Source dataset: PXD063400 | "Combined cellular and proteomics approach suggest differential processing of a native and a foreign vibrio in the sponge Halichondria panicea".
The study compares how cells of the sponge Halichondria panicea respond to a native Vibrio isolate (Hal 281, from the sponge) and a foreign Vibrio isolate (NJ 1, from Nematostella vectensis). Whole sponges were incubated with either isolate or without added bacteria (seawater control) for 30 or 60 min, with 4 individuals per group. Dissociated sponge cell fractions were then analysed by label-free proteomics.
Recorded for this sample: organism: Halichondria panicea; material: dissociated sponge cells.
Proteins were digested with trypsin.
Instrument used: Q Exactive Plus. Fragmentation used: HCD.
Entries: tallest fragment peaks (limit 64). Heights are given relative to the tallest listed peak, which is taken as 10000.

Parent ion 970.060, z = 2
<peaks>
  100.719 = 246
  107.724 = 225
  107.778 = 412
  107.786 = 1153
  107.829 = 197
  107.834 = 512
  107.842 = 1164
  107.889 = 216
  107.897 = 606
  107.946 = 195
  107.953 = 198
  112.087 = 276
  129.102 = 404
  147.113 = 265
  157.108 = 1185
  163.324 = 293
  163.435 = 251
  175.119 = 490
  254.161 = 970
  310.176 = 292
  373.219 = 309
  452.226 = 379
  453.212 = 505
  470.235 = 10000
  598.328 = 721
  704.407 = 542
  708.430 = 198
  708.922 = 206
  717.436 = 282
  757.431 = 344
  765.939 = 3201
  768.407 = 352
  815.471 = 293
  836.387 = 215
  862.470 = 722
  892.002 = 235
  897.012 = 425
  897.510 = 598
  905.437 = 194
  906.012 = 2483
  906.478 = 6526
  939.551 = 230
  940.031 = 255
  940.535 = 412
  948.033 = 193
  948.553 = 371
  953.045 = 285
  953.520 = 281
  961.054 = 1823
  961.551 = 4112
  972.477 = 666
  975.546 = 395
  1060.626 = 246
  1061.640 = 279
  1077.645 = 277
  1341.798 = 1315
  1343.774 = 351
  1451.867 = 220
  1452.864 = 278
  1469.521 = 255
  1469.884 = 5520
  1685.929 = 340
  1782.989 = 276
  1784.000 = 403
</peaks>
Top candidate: RPTDKPLRLPLQDVYK 0.99
PTMs: none
Formula: C88H147N25O24
Share of listed intensity explained: 61%
Backbone bonds with an ion: 10 of 15
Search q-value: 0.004
Neutral mass: 1938.105 Da
Specificity: one end was not made by the enzyme
Assignments: 147.113 [y1], 310.176 [y2], 862.470 [y7], 975.546 [y8], 1341.798 [y11], 1469.884 [y12], 1685.929 [y14], 1782.989 [y15], 892.002 [y15++], 254.161 [b2], 470.235 [b4], 598.328 [b5], 1077.645 [b9], 708.430 [b12++], 765.939 [b13++], 815.471 [b14++], 897.012 [b15++], 129.102 [y1-H2O], 1451.867 [y12-H2O], 1452.864 [y12-NH3], 452.226 [b4-H2O], 453.212 [b4-NH3], 1060.626 [b9-NH3], 757.431 [b13-NH3++], 961.054 [parent-H2O++], 961.551 [parent-NH3++], 112.087 [immonium R-NH3], 897.510 [b15++ iso1], 1784.000 [y15 iso1]